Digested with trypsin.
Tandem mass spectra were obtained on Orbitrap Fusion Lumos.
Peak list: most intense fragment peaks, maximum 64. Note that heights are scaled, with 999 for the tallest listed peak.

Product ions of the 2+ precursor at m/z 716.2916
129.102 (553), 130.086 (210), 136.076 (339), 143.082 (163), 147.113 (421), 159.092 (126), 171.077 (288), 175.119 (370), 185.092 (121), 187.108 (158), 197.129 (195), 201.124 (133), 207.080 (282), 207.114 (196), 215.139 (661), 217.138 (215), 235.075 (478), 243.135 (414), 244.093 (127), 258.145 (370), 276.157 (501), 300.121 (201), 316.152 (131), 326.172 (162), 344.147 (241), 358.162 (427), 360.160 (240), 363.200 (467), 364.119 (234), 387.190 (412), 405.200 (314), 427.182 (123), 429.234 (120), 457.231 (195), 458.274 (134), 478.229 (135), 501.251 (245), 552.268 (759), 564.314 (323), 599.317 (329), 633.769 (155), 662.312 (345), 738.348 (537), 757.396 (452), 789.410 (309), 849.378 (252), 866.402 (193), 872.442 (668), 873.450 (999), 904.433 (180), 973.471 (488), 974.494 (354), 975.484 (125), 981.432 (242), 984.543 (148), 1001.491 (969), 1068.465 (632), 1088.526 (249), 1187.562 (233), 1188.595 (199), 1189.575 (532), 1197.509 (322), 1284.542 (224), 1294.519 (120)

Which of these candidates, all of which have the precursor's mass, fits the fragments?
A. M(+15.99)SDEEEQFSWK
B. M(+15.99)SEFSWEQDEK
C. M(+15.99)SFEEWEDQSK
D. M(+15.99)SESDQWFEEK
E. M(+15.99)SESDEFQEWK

D, i.e. M(+15.99)SESDQWFEEK. How many b and y ions does each candidate match? 4 for A, 7 for B, 4 for C, 12 for D and 8 for E.

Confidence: almost certain
Ion assignments: 147.113 = y1, 276.157 = y2, 405.200 = y3, 552.268 = y4, 738.348 = y5, 866.402 = y6, 981.432 = y7, 1068.465 = y8, 1197.509 = y9, 1284.542 = y10, 235.075 = b2, 364.119 = b3, 129.102 = y1-H2O, 130.086 = y1-NH3, 258.145 = y2-H2O, 387.190 = y3-H2O, 849.378 = y6-NH3, 633.769 = y10-H2O++, 171.077 = b2-CH4SO, 300.121 = b3-CH4SO, 207.080 = a2, 159.092 = immonium W